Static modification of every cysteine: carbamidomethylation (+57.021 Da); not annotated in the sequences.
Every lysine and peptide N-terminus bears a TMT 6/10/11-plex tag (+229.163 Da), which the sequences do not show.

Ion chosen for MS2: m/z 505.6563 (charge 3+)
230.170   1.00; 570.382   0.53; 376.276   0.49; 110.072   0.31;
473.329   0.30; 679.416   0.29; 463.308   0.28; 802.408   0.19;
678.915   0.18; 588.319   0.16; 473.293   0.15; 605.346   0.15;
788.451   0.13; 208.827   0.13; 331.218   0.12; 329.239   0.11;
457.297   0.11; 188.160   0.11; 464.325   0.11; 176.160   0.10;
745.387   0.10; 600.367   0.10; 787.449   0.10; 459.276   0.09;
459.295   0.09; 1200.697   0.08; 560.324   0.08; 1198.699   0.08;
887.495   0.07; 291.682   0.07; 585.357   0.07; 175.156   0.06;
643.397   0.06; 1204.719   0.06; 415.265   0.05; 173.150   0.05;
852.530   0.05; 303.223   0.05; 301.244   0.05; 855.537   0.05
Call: TQEKPPK (99%)
Elemental formula: C60[13C]12H122N13[15N]3O18 | Calculated mass: 1513.9437 Da | Explained intensity: 48% | Backbone bonds with an ion: 6 of 6 | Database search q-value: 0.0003 | Protein: Charged multivesicular body protein 3 (CHMP3, Q9Y3E7) | Organism: Homo sapiens | Order not shown by the fragments: none
Peak labels: 230.170: tag ion, 303.223: a1+, 331.218: b1+, 376.276: y1+, 459.276: b2+, 464.325: y4++, 473.293: b4++, 473.329: y2+, 560.324: a3+, 570.382: y3+, 588.319: b3+

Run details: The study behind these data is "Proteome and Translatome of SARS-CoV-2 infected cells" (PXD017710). Organism(s): Homo sapiens. Sample conditions: run type: fraction series; material: cells; fraction: 5. The peptides result from digestion with trypsin. The instrument was Q Exactive HF, and the fragmentation method was HCD.